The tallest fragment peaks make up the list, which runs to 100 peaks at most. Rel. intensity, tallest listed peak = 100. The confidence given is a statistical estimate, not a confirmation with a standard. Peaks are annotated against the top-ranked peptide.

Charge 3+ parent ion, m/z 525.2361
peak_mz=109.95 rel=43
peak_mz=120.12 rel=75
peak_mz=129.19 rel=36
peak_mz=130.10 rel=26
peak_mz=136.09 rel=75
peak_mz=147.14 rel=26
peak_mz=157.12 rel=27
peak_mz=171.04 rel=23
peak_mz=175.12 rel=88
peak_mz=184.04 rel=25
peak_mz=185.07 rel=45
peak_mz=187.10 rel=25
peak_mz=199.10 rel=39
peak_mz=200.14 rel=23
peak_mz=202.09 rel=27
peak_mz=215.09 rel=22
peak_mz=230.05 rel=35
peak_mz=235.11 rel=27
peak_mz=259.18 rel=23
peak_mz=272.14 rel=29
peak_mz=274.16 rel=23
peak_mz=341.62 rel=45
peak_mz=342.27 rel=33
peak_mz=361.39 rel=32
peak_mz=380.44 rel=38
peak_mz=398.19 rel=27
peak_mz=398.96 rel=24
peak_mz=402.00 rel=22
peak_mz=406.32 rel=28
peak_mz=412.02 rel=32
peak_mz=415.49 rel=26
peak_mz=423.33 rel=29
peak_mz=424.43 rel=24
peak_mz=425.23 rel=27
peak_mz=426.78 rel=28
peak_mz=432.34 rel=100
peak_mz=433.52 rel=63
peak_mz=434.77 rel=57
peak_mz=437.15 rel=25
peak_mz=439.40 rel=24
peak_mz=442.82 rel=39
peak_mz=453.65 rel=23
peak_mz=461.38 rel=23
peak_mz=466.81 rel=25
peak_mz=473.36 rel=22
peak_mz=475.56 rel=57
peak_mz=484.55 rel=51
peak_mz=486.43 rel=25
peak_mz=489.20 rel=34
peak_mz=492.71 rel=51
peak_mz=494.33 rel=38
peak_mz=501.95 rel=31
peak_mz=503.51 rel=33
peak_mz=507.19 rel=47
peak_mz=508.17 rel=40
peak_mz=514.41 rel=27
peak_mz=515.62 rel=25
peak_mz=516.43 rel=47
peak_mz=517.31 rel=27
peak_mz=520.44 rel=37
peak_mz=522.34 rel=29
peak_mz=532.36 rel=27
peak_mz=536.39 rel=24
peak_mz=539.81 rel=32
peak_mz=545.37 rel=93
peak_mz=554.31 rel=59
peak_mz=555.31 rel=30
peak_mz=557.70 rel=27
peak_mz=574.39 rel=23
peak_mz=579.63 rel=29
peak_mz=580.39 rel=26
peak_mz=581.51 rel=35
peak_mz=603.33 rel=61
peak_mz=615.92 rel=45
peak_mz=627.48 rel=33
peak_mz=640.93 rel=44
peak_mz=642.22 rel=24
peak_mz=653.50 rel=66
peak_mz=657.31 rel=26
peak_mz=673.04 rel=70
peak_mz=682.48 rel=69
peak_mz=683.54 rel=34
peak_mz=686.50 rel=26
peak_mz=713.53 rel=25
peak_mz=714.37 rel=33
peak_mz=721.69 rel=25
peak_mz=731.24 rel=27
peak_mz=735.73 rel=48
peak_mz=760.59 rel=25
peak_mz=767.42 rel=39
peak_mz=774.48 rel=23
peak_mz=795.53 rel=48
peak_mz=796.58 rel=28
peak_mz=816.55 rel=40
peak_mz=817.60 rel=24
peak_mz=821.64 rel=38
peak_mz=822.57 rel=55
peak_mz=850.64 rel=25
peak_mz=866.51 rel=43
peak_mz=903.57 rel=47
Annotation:
  175.12 y1+ +R
  361.39 y3+ +AD
  432.34 y4+ +A
  545.37 y5+ +L
  682.48 y6+ +H
  795.53 y7+ +L
  866.51 y8+ +A
  484.55 y9++ +T
  673.04 y12++ +DDM[Oxidation]
  230.05 b2+ +ND
  202.09 a2+
  683.54 y6+ M+1
  796.58 y7+ M+1
Candidates, best first:
1. NDDDM[Oxidation]TALHLAADR - 0.99
Molecular formula: C62H100N20O26S | Calculated mass: 1572.6838 Da | Matched intensity: 20% | Bonds covered: 9 of 13 | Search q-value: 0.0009 | From protein: Ankyrin repeat-containing protein (TGME49_234510, S8EWL9)

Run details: The sample originates from Toxoplasma gondii. Enzyme: trypsin. Spectrometer: Orbitrap Eclipse. Expect fragment mass errors of up to 0.5 m/z.